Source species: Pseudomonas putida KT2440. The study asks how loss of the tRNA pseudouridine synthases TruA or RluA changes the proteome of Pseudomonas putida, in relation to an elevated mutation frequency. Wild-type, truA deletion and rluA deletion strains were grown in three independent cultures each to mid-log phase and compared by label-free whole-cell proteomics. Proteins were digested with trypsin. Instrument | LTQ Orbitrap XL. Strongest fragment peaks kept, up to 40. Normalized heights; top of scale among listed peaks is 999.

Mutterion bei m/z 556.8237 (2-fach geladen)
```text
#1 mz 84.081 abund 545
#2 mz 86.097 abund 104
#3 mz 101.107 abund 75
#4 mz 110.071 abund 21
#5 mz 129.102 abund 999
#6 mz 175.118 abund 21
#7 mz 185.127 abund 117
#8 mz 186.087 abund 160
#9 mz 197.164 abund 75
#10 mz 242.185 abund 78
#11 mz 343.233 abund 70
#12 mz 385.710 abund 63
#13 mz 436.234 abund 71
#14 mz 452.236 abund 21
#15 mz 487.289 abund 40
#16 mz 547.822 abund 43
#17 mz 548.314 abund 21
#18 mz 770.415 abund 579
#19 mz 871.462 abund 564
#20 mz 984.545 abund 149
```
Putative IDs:
* KITPEQLQR (near certain, 99%)
PTMs: none
Molecular formula: C48H85N15O15
Precursor mass error: -1.9 ppm
Intensity explained: 62%
Bond coverage: 4 of 8
Protein match: Phosphoserine phosphatase (serB, Q88DB8)
Organism: Pseudomonas putida
Order taken from the database: P4-Q8
Annotated peaks: 84.081: K-NH3 immonium, 86.097: L/I immonium, 101.107: a1, 175.118: y1, 242.185: b2, 343.233: b3, 385.710: y6²⁺, 436.234: y7²⁺, 547.822: prec-H2O²⁺, 548.314: prec-NH3²⁺, 770.415: y6, 871.462: y7, 984.545: y8